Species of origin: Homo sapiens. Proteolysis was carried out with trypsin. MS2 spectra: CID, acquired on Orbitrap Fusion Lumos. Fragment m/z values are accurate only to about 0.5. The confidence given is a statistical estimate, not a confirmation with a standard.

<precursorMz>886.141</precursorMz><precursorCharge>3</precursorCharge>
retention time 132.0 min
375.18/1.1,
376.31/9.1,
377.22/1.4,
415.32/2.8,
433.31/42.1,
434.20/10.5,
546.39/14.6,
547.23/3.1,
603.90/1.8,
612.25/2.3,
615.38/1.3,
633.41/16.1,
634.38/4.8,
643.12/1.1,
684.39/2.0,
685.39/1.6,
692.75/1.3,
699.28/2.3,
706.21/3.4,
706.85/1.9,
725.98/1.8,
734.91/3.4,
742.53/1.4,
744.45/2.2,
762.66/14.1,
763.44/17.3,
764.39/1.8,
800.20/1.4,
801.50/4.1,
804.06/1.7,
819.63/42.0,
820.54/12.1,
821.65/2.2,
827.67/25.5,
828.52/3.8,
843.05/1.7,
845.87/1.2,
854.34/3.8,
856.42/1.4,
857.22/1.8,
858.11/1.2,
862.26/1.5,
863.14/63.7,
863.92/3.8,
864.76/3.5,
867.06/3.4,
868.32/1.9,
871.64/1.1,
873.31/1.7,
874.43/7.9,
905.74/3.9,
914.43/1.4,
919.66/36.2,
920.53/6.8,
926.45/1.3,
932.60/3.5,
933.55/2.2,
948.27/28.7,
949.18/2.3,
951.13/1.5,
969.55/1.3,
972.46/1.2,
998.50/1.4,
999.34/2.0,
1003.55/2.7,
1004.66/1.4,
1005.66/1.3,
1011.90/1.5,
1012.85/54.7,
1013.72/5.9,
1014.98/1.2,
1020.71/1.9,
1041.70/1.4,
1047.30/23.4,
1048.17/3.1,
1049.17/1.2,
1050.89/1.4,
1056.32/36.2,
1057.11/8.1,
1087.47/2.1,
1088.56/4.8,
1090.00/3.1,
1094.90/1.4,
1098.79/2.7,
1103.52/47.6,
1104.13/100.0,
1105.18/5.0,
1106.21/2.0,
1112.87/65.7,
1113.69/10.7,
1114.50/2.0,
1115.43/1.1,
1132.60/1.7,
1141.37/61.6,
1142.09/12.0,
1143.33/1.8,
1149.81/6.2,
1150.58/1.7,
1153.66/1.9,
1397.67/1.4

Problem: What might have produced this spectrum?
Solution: [+229.1629]-VHEENTTIEELEALGESLGK[+229.1629]
Assignment confidence: high, 99%

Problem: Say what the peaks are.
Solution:
376.31 → y1
377.22 → y1+i
415.32 → y2-18
433.31 → y2
434.20 → y2+i
546.39 → y3
547.23 → y3+i
633.41 → y4
634.38 → y4+i
744.45 → y5-18
762.66 → y5 or b11^2
801.50 → y6-18
819.63 → y6
820.54 → y6+i
827.67 → b12^2
863.14 → b13^2
919.66 → b14^2
932.60 → y7
933.55 → y7+i
948.27 → b15^2
1012.85 → b16^2
1047.30 → b17-18^2
1056.32 → b17^2
1103.52 → b18-18^2
1112.87 → b18^2
1141.37 → b19^2

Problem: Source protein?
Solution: Pre-mRNA-splicing factor 18 (PRPF18, Q99633), residues 159 to 178.

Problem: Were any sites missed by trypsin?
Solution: No missed cleavages.